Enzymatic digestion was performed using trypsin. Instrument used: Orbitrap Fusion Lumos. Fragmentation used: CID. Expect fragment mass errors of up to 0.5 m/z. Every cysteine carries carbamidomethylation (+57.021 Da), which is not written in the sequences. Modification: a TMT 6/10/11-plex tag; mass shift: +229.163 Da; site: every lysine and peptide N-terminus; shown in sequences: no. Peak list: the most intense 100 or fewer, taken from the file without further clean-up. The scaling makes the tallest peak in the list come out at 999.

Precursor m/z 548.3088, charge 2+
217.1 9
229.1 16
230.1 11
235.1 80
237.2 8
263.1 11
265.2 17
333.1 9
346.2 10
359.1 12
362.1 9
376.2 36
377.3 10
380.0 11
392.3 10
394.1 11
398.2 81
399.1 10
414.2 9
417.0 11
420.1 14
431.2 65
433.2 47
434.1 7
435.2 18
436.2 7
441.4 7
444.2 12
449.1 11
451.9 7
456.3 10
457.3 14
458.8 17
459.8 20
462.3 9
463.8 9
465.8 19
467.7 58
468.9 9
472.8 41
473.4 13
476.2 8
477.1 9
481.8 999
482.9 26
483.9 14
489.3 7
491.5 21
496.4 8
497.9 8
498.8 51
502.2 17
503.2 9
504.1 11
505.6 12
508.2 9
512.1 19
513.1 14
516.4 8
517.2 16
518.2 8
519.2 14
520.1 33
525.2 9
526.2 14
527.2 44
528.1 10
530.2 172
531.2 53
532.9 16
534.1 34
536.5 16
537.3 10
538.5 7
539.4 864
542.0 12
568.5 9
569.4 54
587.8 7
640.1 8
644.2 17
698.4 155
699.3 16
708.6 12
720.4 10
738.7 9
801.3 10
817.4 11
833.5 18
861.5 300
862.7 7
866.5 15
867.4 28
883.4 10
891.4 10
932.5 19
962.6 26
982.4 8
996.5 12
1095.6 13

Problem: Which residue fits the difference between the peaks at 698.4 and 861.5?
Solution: They sit 163.1 apart, and that matches tyrosine (Y) (residue mass 163.1).

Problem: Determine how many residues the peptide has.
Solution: Length: 7 residues.

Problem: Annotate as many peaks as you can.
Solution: 235.1 y2, 398.2 y3, 527.2 y4, 569.4 b3, 698.4 b4, 861.5 b5, 962.6 b6, 539.4 precursor-H2O²⁺, 399.1 y3+i, 528.1 y4+i, 699.3 b4+i, 862.7 b5+i

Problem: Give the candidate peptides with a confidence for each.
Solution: LLLEYTD
ID confidence: 90%

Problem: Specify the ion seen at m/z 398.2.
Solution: Ion: y3. m/z: 398.2. Corresponds to the last 3 residues (YTD), charge 1+.

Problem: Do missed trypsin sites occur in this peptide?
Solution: No, none.

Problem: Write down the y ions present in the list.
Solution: y2, y3 and y4.

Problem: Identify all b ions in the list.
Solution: b3, b4, b5 and b6.